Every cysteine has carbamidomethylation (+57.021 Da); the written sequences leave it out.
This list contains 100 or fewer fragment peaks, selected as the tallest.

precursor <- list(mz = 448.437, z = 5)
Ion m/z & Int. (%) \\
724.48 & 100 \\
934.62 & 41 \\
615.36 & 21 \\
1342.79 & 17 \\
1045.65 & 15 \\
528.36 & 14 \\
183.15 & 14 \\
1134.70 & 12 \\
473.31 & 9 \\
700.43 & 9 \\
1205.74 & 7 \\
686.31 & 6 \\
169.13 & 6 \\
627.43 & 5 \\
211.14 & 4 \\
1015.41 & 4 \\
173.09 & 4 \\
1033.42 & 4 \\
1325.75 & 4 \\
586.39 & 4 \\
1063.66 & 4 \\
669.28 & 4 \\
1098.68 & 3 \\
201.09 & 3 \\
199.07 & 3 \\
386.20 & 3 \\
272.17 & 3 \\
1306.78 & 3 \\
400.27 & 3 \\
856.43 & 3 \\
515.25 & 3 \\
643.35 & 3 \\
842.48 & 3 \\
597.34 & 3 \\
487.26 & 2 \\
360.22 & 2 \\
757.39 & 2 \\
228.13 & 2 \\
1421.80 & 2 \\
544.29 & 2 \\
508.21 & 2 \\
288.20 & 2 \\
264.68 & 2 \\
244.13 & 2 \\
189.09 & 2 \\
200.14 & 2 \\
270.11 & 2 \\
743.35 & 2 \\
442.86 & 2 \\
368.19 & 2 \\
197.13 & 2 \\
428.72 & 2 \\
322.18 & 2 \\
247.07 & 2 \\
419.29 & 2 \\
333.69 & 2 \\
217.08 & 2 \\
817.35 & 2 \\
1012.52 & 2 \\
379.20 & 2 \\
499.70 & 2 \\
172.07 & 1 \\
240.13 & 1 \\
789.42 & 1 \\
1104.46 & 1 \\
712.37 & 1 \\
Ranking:
- KQEEGNMDTAAEPIPVKKPR (99%)
Modifications: none; Elemental formula: C95H160N28O32S; Calculated monoisotopic mass: 2237.1474 Da; Matched intensity: 72%; Cleavages seen: 15 of 19; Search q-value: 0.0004; Protein: Nuclear autoantigenic sperm protein (NEMVEDRAFT_v1g245662, A7SJG6); Position in protein: 396-415; Species: Nematostella vectensis; Observed mass: 2237.149 Da; Order taken from the database: K1-E3, G5-N6, P19-R20
Fragment matches: 272.17 -> y2, 400.27 -> y3, 528.36 -> y4, 264.68 -> y4^2, 627.43 -> y5, 724.48 -> y6, 419.29 -> y7^2, 934.62 -> y8, 1063.66 -> y9, 1134.70 -> y10, 1205.74 -> y11, 1306.78 -> y12, 1421.80 -> y13, 386.20 -> b3, 515.25 -> b4, 686.31 -> b6, 817.35 -> b7, 1033.42 -> b9, 1104.46 -> b10, 1045.65 -> y9-H2O, 240.13 -> b2-NH3, 368.19 -> b3-H2O, 669.28 -> b6-NH3, 1015.41 -> b9-H2O, 508.21 -> b9-H2O^2, 169.13 -> int PV-CO, 172.07 -> int GN, 173.09 -> int TA, 183.15 -> int PI-CO, 189.09 -> int DT-CO, 197.13 -> int PV, 199.07 -> int DT-H2O, 201.09 -> int AE, 211.14 -> int PI, 217.08 -> int DT, 247.07 -> int MD

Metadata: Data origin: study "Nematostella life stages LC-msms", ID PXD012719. Material from Nematostella vectensis was analysed. Digestion of the proteins employed trypsin. Measured on Q Exactive. Where isotope peaks gave a fragment's charge, it was converted to its singly charged m/z.